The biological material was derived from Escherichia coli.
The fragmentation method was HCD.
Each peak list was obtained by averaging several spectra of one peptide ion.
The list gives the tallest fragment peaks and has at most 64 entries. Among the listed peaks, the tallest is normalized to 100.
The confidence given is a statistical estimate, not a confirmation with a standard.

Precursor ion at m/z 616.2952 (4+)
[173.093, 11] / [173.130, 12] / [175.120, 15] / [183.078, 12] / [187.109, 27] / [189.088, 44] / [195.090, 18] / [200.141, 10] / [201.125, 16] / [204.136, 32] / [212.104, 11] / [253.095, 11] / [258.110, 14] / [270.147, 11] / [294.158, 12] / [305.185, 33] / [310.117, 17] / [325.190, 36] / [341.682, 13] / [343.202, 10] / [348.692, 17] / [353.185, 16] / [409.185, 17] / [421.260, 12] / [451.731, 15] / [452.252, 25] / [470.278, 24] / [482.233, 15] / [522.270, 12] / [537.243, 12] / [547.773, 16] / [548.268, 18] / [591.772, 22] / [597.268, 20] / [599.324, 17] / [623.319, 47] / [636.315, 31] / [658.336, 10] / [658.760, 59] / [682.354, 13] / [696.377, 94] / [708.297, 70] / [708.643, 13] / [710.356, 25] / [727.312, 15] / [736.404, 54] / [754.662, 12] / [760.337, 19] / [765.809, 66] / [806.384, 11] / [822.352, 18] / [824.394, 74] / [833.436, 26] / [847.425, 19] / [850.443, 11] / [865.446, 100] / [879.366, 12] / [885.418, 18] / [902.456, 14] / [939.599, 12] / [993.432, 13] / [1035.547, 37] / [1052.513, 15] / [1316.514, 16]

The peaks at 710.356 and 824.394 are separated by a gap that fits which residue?
The gap equals 114.038 and corresponds to asparagine (N), which has a residue mass of 114.043.

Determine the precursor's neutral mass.
2461.152 Da [(m/z − 1.00728) × 4].

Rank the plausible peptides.
STVGHDLNLDVC(cam)SKCHPFFTGK (99%)

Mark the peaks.
- 187.109: y2-NH3
- 189.088: b2
- 204.136: y2
- 270.147: b3-H2O
- 294.158: internal VGH
- 305.185: y3
- 310.117: internal GHD
- 348.692: y6(2+)
- 409.185: internal VGHD
- 452.252: y4
- 597.268: b6
- 599.324: y5
- 682.354: a7
- 696.377: y6
- 710.356: b7
- 806.384: b8-H2O
- 824.394: b8
- 833.436: y7
- 1052.513: b10

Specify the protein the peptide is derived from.
Large ribosomal subunit protein bL31 (rpmE, P0A7M9), residues 26 to 47.